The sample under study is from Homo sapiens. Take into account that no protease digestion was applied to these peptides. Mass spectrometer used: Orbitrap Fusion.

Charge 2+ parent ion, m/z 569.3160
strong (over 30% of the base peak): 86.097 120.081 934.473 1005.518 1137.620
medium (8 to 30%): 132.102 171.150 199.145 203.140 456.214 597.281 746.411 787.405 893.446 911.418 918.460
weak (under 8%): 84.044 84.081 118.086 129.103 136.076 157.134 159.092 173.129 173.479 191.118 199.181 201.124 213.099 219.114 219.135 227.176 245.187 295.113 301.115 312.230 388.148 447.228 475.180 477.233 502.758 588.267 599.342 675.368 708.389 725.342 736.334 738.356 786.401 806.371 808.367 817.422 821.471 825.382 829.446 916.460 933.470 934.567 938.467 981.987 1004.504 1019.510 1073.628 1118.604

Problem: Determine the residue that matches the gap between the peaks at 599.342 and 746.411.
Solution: The spacing of 147.069 matches phenylalanine (F), whose residue mass is 147.068.

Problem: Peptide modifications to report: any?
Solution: Yes, the following: oxidation on M7.

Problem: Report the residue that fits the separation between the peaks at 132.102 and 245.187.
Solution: They sit 113.085 apart, and that matches leucine or isoleucine (L/I) (residue mass 113.084).

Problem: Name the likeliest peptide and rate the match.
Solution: KLVEEFM(ox)LL
Confidence: 0.99

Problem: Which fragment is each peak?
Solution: {"y1": 132.102, "y2": 245.187, "b5": 599.342, "b6": 746.411, "b7": 893.446, "b7 2+": 447.228, "y2-H2O": 227.176, "b7-CH4SO": 829.446, "parent": 1137.620, "immonium E-H2O": 84.044, "immonium K-NH3": 84.081, "immonium L/I": 86.097, "immonium F": 120.081}
Further peaks fit a co-eluting peptide: VVISSDGQFAL/2 at m/z 568.30, with b2 199.145, y2 203.140, b3 312.230, b8 786.401, b9 933.470, b10 1004.504